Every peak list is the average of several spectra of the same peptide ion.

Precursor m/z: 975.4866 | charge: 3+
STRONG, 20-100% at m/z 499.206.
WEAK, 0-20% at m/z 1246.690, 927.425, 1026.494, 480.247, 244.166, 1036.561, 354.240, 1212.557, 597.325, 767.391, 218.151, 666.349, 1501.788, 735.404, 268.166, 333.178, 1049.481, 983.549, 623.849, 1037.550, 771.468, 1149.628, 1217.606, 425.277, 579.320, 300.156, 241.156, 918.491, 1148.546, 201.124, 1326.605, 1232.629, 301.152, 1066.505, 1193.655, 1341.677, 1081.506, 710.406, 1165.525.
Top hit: NSVETM[Oxidation]M[Oxidation]VNLEGVEIPLGMISQYLPK
Certainty: toss-up
Peaks accounted for: y11 at 1246.690; y2 at 244.166; y9 at 1036.561; y6 at 735.404; y11^2 at 623.849; y9 isotope at 1037.550; y10 at 1149.628; b3 at 301.152

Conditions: Derived from Escherichia coli. Precursor fragmentation: HCD.